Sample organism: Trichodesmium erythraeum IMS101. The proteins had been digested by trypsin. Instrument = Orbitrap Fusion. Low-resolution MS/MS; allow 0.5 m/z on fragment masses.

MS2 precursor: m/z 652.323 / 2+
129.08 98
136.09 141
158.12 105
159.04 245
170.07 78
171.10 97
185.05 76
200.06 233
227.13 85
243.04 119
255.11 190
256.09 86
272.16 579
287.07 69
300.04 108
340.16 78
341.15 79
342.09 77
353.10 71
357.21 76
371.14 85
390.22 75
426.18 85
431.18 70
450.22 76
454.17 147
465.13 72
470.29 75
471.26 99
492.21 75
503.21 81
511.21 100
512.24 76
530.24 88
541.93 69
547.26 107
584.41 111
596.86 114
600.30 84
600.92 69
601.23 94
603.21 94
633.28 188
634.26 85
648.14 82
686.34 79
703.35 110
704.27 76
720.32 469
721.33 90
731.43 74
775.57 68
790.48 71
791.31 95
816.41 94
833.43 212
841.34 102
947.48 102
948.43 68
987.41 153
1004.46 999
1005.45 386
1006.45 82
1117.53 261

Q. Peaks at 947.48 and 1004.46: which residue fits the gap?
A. Peak-to-peak difference 56.98; matches glycine (G), residue mass 57.02.

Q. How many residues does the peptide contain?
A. Number of residues: 11.

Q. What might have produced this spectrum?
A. WLGNLSENSQR (99%)

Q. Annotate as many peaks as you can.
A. 390.22: y3; 633.28: y5; 720.32: y6; 833.43: y7; 947.48: y8; 1004.46: y9; 503.21: y9++; 1117.53: y10; 300.04: b2; 357.21: b3; 471.26: b4; 584.41: b5; 158.12: y1-NH3; 816.41: y7-NH3; 987.41: y9-NH3; 340.16: b3-NH3; 454.17: b4-NH3; 272.16: a2; 634.26: y5 iso1; 721.33: y6 iso1; 948.43: y8 iso1; 1005.45: y9 iso1